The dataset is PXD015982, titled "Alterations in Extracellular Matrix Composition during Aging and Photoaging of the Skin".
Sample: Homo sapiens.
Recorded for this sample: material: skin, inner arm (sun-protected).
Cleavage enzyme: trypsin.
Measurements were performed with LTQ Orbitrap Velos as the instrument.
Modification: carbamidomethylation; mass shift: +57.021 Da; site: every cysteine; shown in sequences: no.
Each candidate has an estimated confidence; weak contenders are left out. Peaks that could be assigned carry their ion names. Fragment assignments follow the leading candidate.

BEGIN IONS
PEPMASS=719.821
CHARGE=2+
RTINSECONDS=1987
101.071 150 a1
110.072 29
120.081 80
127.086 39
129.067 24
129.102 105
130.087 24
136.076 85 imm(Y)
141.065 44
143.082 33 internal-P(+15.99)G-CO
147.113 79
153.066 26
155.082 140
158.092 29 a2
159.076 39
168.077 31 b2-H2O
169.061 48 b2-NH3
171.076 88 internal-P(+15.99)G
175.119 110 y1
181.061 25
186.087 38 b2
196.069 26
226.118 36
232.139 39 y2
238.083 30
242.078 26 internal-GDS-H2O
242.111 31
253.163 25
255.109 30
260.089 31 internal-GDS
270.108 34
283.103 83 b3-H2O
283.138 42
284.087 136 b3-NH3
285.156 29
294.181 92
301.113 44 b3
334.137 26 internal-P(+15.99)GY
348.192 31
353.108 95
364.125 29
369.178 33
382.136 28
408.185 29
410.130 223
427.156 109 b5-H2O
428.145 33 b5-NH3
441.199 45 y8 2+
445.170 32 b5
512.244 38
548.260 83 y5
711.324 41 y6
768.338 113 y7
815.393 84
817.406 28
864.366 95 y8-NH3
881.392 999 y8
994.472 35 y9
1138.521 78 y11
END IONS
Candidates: {"QGDSGIP(+15.99)GYGQMGR": "98%"}
PTMs: oxidation on P7
Chemical formula: C58H91N19O22S
Theoretical neutral mass: 1437.6307 Da
Intensity explained: 62%
Bond coverage: 9 of 13
Species: Homo sapiens
Stretches of unproven order: Q1-G2, S4-G5, G10-M12